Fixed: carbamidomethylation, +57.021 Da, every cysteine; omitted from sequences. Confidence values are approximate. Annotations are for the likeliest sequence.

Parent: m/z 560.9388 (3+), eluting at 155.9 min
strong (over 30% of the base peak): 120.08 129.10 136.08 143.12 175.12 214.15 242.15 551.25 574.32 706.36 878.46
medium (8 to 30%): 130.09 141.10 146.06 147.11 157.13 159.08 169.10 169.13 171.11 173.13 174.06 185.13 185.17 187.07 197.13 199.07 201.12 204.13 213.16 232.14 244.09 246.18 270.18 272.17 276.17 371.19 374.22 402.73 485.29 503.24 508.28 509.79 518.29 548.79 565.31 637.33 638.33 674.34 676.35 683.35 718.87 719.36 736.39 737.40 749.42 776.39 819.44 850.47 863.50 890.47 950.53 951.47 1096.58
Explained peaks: y1 at 147.11, y2 at 204.13, y6 at 676.35, y7 2+ at 402.73, y9 2+ at 509.79, y10 2+ at 574.32, y11 2+ at 683.35, y12 2+ at 718.87, y13 2+ at 776.39, y1-H2O at 129.10, y1-NH3 at 130.09, y10-H2O 2+ at 565.31, y11-H2O 2+ at 674.34
Top candidate: EDAW[+31.9898]ETLKTELEGK, 0.40

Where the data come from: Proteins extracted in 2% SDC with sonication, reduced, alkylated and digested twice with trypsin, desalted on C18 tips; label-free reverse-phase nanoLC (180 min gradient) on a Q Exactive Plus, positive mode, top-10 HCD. Sample conditions: organism: Synechococcus; treatment: cyanophage infection. The digest was prepared with trypsin. Ion dissociation was performed by HCD.